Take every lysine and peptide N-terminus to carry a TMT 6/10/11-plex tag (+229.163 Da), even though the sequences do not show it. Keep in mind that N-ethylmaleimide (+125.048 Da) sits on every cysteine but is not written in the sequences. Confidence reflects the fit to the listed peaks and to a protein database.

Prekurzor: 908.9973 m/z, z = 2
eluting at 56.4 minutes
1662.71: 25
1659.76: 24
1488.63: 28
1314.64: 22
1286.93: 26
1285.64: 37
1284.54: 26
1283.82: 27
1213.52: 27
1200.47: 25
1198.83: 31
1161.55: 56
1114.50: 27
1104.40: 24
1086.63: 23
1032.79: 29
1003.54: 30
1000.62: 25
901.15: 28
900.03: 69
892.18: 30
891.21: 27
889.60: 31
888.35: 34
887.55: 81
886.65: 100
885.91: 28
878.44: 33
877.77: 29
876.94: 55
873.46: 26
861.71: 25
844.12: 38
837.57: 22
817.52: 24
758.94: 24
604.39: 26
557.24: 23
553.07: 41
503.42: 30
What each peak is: y8^2 553.07, b2 557.24, y4 604.39, y6 817.52, precursor-18^2 900.03, y7 1003.54, y8 1104.40, b7 1114.50, y9 1161.55, b8 1213.52, y11 1488.63
Putative IDs:
  VCVGTWNVNGGK | almost certain, 99%
Chemical formula: C75[13C]8H131N19[15N]2O22S; Theoretical neutral mass: 1815.9707 Da; Explained intensity: 28%; From protein: Synaptojanin-1 (Synj1, Q8CHC4); Species: Mus musculus

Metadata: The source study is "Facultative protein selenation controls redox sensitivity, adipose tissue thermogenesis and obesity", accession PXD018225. Sample source (organism): Mus musculus. Protease for the digest: trypsin. The instrument was LTQ Orbitrap Velos, and the fragmentation method was CID. The fragment scans are low resolution (about ±0.5 m/z).